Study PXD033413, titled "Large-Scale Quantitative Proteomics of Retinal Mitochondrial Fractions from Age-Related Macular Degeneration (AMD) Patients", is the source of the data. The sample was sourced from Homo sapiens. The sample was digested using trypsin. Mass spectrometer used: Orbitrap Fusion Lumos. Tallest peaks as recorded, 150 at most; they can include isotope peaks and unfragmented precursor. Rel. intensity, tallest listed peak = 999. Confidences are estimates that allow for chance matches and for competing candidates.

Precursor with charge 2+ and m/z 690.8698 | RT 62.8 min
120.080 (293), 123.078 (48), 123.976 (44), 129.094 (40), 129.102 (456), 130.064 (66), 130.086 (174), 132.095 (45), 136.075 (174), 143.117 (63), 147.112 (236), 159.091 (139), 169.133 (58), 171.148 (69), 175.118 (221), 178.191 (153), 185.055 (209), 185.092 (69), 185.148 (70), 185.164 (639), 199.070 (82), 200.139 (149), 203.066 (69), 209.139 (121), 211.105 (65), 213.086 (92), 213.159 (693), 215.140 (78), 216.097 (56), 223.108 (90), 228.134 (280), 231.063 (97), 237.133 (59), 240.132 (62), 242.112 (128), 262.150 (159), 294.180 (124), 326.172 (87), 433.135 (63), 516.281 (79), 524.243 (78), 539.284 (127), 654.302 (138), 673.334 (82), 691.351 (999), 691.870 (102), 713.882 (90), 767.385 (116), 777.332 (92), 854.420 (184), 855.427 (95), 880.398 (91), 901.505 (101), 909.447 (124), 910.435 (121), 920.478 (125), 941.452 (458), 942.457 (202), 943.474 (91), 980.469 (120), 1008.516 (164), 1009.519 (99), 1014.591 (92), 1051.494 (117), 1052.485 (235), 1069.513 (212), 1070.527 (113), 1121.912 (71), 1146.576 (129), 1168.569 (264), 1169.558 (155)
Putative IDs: {"LVVQSSIDSSAFK": "very strong, 99%"}
Modified residues: none
Share of listed intensity explained: 50%
Bond coverage: 9 of 12
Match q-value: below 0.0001
Precursor neutral mass: 1379.725 Da
Peak annotations: 120.080: immonium F; 129.102: y1-H2O; 130.086: y1-NH3; 147.112: y1; 185.055: internal DS-H2O; 185.164: a2; 200.139: internal VQ-CO; 203.066: internal DS; 213.159: b2; 216.097: internal QS; 228.134: internal VQ; 294.180: y2; 539.284: y5; 654.302: y6; 767.385: y7; 854.420: y8; 855.427: y8+i; 941.452: y9; 942.457: y9+i; 1051.494: y10-H2O; 1052.485: y10-NH3; 1069.513: y10; 1168.569: y11